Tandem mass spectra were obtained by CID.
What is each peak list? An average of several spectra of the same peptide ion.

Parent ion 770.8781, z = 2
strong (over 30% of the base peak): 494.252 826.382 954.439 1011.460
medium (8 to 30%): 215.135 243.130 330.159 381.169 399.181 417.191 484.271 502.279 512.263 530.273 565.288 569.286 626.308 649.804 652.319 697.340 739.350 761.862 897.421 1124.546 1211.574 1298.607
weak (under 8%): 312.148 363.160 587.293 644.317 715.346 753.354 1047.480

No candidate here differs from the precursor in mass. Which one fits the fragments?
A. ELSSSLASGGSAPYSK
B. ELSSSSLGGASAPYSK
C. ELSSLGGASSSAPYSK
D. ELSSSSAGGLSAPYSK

Choice C, ELSSLGGASSSAPYSK. b and y ions with a match: 11 for A, 11 for B, 20 for C and 11 for D.

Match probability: 99%
Assigned peaks: 494.252 is y4, 565.288 is y5, 652.319 is y6, 739.350 is y7, 826.382 is y8, 897.421 is y9, 954.439 is y10, 1011.460 is y11, 1124.546 is y12, 1211.574 is y13, 1298.607 is y14, 649.804 is y14(2+), 243.130 is b2, 330.159 is b3, 417.191 is b4, 530.273 is b5, 587.293 is b6, 644.317 is b7, 715.346 is b8, 1047.480 is b12, 312.148 is b3-H2O, 399.181 is b4-H2O, 512.263 is b5-H2O, 569.286 is b6-H2O, 626.308 is b7-H2O, 697.340 is b8-H2O, 215.135 is a2, 502.279 is a5, 761.862 is precursor-H2O(2+)